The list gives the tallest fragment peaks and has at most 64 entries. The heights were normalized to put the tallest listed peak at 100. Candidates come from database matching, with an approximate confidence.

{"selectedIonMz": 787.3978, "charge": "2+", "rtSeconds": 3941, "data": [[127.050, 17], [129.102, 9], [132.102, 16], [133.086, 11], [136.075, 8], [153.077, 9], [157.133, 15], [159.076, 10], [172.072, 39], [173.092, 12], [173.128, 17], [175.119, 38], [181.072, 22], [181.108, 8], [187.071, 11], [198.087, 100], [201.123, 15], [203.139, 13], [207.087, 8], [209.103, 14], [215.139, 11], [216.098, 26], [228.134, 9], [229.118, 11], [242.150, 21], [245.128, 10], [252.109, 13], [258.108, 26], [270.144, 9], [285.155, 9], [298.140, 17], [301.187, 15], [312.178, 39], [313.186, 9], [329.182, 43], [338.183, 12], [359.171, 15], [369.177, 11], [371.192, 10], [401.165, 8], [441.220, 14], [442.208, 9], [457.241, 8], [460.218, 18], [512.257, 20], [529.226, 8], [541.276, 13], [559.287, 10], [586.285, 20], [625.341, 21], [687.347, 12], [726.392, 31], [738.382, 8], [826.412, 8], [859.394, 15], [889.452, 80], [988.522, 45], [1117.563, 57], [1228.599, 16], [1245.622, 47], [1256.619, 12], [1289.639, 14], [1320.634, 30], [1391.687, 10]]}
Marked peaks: y1+ +R = 175.119; y2+ +H = 312.178; y3+ +E = 441.220; y4+ +A = 512.257; y5+ +L = 625.341; y6+ +T = 726.392; y7+ +Y = 889.452; y8+ +V = 988.522; y9+ +E = 1117.563; y9++ = 559.287; y10+ +Q = 1245.622; b2+ +[Carbamyl]-TA = 216.098; b3+ +L = 329.182; b4+ +Q = 457.241; b5+ +E = 586.285; y10-NH3+ = 1228.599; b2-H2O+ = 198.087; a3+ = 301.187; internal EV-CO = 201.123; internal TL = 215.139; internal EV = 229.118; internal LQ = 242.150; internal QE = 258.108; internal ALQ = 313.186; internal LQE = 371.192; imm(Y) = 136.075
Rank 1: [Carbamyl]-TALQEVYTLAEHR
Match confidence: 90%
Modifications: carbamylation on the N-terminus | Precursor error: -5.4 ppm | Protein: Importin-8 (IPO8, O15397) | Position in protein: 989-1001 | Protein's organism: Homo sapiens | Neutral mass: 1572.781 Da | Residues whose order the peaks leave open: T1-A2

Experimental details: Sample species: Homo sapiens. Proteolytic enzyme: trypsin. MS2 fragmentation method: HCD.